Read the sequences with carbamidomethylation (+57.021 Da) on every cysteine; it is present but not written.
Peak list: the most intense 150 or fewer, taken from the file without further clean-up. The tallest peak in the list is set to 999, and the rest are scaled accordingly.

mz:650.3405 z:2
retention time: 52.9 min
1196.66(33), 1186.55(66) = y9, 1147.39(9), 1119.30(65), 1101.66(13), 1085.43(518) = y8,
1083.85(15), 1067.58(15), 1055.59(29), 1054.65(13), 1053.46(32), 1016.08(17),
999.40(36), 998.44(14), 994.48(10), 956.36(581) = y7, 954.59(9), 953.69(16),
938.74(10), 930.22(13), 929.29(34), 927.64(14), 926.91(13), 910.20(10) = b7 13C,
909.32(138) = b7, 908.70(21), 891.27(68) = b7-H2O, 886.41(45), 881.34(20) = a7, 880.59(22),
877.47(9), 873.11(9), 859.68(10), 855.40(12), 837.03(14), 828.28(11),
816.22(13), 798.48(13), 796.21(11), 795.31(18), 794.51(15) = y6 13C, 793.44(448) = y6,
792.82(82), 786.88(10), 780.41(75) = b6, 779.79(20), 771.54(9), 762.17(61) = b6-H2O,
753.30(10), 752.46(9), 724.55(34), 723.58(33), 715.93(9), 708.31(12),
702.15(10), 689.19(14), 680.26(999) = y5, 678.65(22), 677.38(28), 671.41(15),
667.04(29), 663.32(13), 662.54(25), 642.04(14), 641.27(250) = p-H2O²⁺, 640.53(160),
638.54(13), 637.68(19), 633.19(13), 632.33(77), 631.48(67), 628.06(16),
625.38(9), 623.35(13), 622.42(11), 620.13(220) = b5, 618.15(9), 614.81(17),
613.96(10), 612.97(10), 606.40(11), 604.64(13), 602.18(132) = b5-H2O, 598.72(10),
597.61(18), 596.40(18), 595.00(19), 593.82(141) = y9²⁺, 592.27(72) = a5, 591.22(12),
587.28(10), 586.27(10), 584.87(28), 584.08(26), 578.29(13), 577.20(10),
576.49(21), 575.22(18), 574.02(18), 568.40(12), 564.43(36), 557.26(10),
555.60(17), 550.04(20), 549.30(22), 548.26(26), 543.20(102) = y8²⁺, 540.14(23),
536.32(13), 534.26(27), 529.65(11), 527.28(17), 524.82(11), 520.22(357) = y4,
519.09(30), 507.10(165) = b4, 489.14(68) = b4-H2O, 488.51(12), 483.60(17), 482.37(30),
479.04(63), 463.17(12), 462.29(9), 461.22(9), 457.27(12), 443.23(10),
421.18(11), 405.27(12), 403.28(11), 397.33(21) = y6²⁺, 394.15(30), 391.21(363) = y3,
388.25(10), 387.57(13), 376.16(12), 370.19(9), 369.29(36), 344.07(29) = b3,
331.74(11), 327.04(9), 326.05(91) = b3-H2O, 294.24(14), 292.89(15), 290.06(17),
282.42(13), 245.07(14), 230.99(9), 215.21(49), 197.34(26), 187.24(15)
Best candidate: ITEYLCEPLR(+6.02) [very high]
PTMs: a heavy SILAC label on R10 | Molecular formula: C51[13C]6H92N14O18S | Bonds covered: 7 of 9 | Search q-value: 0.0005 | Residues whose order the peaks leave open: P8-R10

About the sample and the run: The sample is from Mus musculus. For digestion, trypsin was used. Source instrument: LTQ Orbitrap. MS2 resolution: low (0.5 m/z tolerance).